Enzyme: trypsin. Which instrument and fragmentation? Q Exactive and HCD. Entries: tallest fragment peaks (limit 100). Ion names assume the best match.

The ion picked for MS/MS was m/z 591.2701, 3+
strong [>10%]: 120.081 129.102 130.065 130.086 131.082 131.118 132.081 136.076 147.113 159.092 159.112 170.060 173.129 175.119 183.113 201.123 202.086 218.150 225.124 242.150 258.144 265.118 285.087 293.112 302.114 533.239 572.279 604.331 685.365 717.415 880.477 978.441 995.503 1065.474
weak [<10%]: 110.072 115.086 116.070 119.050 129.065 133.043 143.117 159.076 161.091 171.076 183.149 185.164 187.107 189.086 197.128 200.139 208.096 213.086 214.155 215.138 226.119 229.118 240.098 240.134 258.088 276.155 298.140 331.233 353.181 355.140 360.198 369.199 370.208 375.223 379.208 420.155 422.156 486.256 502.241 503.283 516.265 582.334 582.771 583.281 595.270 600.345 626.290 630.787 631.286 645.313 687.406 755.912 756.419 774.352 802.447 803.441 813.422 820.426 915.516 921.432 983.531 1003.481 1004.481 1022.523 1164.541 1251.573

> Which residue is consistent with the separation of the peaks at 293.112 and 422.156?
Delta = 129.044; match: glutamate (E) (residue mass 129.043).

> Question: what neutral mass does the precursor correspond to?
1770.788 Da, the result of (m/z minus 1.00728) times 3.

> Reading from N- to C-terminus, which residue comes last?
R, arginine.

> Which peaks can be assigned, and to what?
175.119: y1, 369.199: y2, 516.265: y3, 645.313: y4, 774.352: y5, 978.441: y7, 1065.474: y8, 533.239: y8²⁺, 1164.541: y9, 582.771: y9²⁺, 1251.573: y10, 626.290: y10²⁺, 293.112: b2, 422.156: b3, 265.118: a2, 110.072: Imm-H, 120.081: Imm-F, 136.076: Imm-Y

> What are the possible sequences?
YEEVSVSGFEEFH(cam)R (90%)

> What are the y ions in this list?
y1, y2, y3, y4, y5, y7, y8, y9 and y10.